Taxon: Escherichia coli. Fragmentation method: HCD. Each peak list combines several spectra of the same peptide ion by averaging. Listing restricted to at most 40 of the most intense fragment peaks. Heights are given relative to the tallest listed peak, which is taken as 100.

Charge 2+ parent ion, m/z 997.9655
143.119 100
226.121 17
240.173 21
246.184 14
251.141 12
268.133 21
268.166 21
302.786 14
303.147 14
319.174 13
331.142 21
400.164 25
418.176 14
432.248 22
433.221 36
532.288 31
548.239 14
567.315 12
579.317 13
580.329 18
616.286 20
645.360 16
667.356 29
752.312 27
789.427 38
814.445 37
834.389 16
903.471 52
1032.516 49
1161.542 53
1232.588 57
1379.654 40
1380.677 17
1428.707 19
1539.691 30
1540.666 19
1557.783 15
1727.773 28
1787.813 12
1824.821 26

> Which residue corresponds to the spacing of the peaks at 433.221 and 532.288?
A residue mass of 99.068, that of valine (V), matches the observed gap of 99.067.

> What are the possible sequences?
1. (+57.02)-LPSTC(+57.02)FAEENGSIVNSGR 99%

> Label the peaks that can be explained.
143.119 = a1; 1232.588 = y12; 1161.542 = y11; 903.471 = y9; 1032.516 = y10; 1379.654 = y13; 789.427 = y8; 433.221 = y4; 532.288 = y5; 1539.691 = y14; 1727.773 = y16; 1824.821 = y17; 268.166 = b2; 240.173 = a2; 616.286 = b5; 1380.677 = y13 isotope; 834.389 = b7; 645.360 = y6; 319.174 = y3

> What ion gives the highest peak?
The ion a1 gives the peak at m/z 143.119; it corresponds to the first residue (L), charge 1+, minus CO.

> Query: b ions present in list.
b2, b5 and b7.